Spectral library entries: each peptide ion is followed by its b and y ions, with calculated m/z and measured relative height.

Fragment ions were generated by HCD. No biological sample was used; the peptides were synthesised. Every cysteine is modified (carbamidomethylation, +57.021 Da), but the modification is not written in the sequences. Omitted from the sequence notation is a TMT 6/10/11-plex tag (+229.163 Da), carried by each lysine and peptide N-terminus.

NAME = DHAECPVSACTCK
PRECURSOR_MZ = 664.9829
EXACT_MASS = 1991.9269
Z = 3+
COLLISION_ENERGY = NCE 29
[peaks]
(277.150,3%) (b3²⁺)
(341.672,8%) (b4²⁺)
(376.276,23%) (y1)
(399.196,31%) (y4²⁺)
(421.687,92%) (b5²⁺)
(470.213,43%) (b6²⁺)
(482.256,5%) (b2)
(519.747,69%) (b7²⁺)
(536.306,48%) (y2)
(563.263,46%) (b8²⁺)
(576.291,33%) (y8²⁺)
(598.782,15%) (b9²⁺)
(637.354,55%) (y3)
(656.306,18%) (y9²⁺)
(682.336,31%) (b4)
(729.321,5%) (b11²⁺)
(797.385,67%) (y4)
(842.366,64%) (b5)
(868.422,46%) (y5)
(955.454,100%) (y6)
(1038.488,22%) (b7)
(1054.522,7%) (y7)
(1125.520,7%) (b8)
(1151.575,14%) (y8)
(1196.557,8%) (b9)

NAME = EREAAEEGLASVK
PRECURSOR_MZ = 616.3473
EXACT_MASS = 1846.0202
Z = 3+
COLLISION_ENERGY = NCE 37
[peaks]
(238.176,2%) (y2²⁺)
(258.161,4%) (b2²⁺)
(317.210,2%) (y4²⁺)
(322.682,9%) (b3²⁺)
(358.200,5%) (b4²⁺)
(359.213,4%) (b1)
(376.276,89%) (y1)
(393.719,8%) (b5²⁺)
(458.240,34%) (b6²⁺)
(475.344,42%) (y2)
(522.762,45%) (b7²⁺)
(551.272,100%) (b8²⁺)
(562.376,98%) (y3)
(607.814,67%) (b9²⁺)
(633.413,87%) (y4)
(643.333,46%) (b10²⁺)
(686.849,24%) (b11²⁺)
(715.394,2%) (b4)
(736.383,4%) (b12²⁺)
(744.915,6%) (y12²⁺)
(746.497,9%) (y5)
(786.431,4%) (b5)
(803.519,23%) (y6)
(915.473,10%) (b6)
(932.561,8%) (y7)
(1044.516,10%) (b7)
(1061.604,2%) (y8)
(1101.537,37%) (b8)
(1203.678,2%) (y10)
(1214.621,9%) (b9)
(1285.659,5%) (b10)
(1372.691,5%) (b11)
(1471.759,2%) (b12)

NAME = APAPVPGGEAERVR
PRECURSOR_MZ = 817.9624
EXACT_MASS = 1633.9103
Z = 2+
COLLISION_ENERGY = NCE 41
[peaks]
(175.119,36%) (y1)
(274.187,10%) (y2)
(301.207,100%) (b1)
(398.260,19%) (b2)
(430.288,12%) (y3)
(469.297,33%) (b3)
(485.757,23%) (y9²⁺)
(535.291,2%) (y10²⁺)
(566.350,4%) (b4)
(583.817,7%) (y11²⁺)
(619.336,2%) (y12²⁺)
(630.368,8%) (y5)
(665.418,19%) (b5)
(667.862,11%) (y13²⁺)
(759.411,2%) (y6)
(970.506,21%) (y9)
(1069.575,2%) (y10)
(1166.628,9%) (y11)
(1334.718,10%) (y13)

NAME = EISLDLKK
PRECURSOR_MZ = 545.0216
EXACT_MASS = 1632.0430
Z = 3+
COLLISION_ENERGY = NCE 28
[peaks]
(359.213,16%) (b1)
(367.270,3%) (y2²⁺)
(376.276,9%) (y1)
(423.812,100%) (y3²⁺)
(472.297,7%) (b2)
(481.326,5%) (y4²⁺)
(537.868,3%) (y5²⁺)
(559.329,5%) (b3)
(581.384,15%) (y6²⁺)
(629.395,8%) (b7²⁺)
(637.926,21%) (y7²⁺)
(672.413,3%) (b4)
(733.534,1%) (y2)
(787.440,45%) (b5)
(846.618,1%) (y3)
(900.524,2%) (b6)
(961.645,2%) (y4)

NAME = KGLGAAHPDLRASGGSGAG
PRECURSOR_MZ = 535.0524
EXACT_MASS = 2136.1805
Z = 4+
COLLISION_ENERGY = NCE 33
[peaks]
(147.076,10%) (y2)
(204.098,2%) (y3)
(365.234,4%) (b7³⁺)
(379.270,1%) (b3²⁺)
(407.781,1%) (b4²⁺)
(435.927,4%) (b9³⁺)
(443.300,8%) (b5²⁺)
(478.818,35%) (b6²⁺)
(522.757,6%) (y12²⁺)
(525.656,1%) (b11³⁺)
(547.348,32%) (b7²⁺)
(597.353,2%) (b14³⁺)
(616.360,9%) (b15³⁺)
(645.371,17%) (b16³⁺)
(653.388,13%) (b9²⁺)
(664.378,100%) (b17³⁺)
(688.057,4%) (b18³⁺)
(832.427,3%) (y10)
(947.454,1%) (y11)
(956.629,4%) (b6)
(1044.507,5%) (y12)

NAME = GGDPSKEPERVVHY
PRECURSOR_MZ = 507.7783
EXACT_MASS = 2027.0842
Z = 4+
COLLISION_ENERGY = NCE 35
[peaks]
(182.081,16%) (y1)
(319.140,9%) (y2)
(344.213,2%) (b2)
(450.240,8%) (y7²⁺)
(459.240,100%) (b3)
(500.795,11%) (b6²⁺)
(504.612,16%) (b10³⁺)
(523.958,37%) (y11³⁺)
(537.635,15%) (b11³⁺)
(556.293,1%) (b4)
(565.316,21%) (b7²⁺)
(570.658,39%) (b12³⁺)
(616.344,26%) (b13³⁺)
(673.378,1%) (y5)
(678.364,3%) (b9²⁺)
(693.391,1%) (y9²⁺)
(736.907,2%) (y10²⁺)
(785.433,2%) (y11²⁺)
(855.483,3%) (b12²⁺)
(899.473,6%) (y7)

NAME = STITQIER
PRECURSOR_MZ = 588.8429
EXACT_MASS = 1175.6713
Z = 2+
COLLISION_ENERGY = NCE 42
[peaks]
(175.119,100%) (y1)
(304.162,9%) (y2)
(317.202,20%) (b1)
(417.246,8%) (y3)
(418.250,40%) (b2)
(531.334,43%) (b3)
(545.304,6%) (y4)
(632.382,40%) (b4)
(646.352,12%) (y5)
(759.436,10%) (y6)
(760.440,50%) (b5)
(860.484,11%) (y7)
(873.524,9%) (b6)

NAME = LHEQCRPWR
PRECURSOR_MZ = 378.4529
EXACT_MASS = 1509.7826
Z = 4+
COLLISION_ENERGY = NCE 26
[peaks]
(175.119,11%) (y1)
(229.629,4%) (y3²⁺)
(240.660,31%) (b2²⁺)
(305.182,9%) (b3²⁺)
(307.680,7%) (y4²⁺)
(343.254,47%) (b1)
(351.854,5%) (b6³⁺)
(361.198,4%) (y2)
(369.211,6%) (b4²⁺)
(387.695,20%) (y5²⁺)
(390.186,14%) (y8³⁺)
(446.231,3%) (b8³⁺)
(449.226,4%) (b5²⁺)
(451.724,50%) (y6²⁺)
(458.251,26%) (y3)
(480.313,26%) (b2)
(516.246,100%) (y7²⁺)
(584.775,6%) (y8²⁺)
(609.356,4%) (b3)
(737.414,1%) (b4)

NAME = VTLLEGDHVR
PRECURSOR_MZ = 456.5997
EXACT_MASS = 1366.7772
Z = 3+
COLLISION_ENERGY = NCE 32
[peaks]
(175.119,17%) (y1)
(206.127,9%) (y3²⁺)
(263.640,3%) (y4²⁺)
(274.187,9%) (y2)
(292.151,16%) (y5²⁺)
(329.239,10%) (b1)
(356.672,4%) (y6²⁺)
(411.246,37%) (y3)
(413.214,3%) (y7²⁺)
(430.286,55%) (b2)
(526.273,7%) (y4)
(543.370,100%) (b3)
(547.806,2%) (b8²⁺)
(583.295,54%) (y5)
(656.454,30%) (b4)
(712.337,56%) (y6)
(785.497,5%) (b5)
(825.421,11%) (y7)
(842.518,1%) (b6)
(957.545,5%) (b7)

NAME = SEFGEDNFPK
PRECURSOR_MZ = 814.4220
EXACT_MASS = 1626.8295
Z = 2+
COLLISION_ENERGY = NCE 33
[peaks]
(317.202,19%) (b1)
(376.276,12%) (y1)
(446.245,33%) (b2)
(473.328,100%) (y2)
(593.313,14%) (b3)
(620.397,12%) (y3)
(650.335,7%) (b4)
(734.440,27%) (y4)
(779.377,12%) (b5)
(849.467,7%) (y5)
(894.404,39%) (b6)
(978.509,2%) (y6)
(1008.447,26%) (b7)
(1035.531,7%) (y7)
(1155.516,17%) (b8)
(1182.599,6%) (y8)
(1252.568,1%) (b9)
(1311.642,2%) (y9)

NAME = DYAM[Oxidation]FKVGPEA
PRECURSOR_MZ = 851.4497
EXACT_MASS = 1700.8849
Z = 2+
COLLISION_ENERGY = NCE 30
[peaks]
(316.150,27%) (y3)
(345.197,92%) (b1)
(373.172,18%) (y4)
(472.240,7%) (y5)
(508.260,33%) (b2)
(579.298,44%) (b3)
(615.833,62%) (b6²⁺)
(665.367,100%) (b7²⁺)
(693.878,55%) (b8²⁺)
(726.333,12%) (b4)
(742.405,7%) (b9²⁺)
(806.926,74%) (b10²⁺)
(829.498,27%) (y6)
(873.401,6%) (b5)
(976.567,16%) (y7)
(1123.602,5%) (y8)
(1194.639,6%) (y9)
(1230.659,7%) (b6)
(1329.728,4%) (b7)
(1357.702,8%) (y10)
(1483.802,13%) (b9)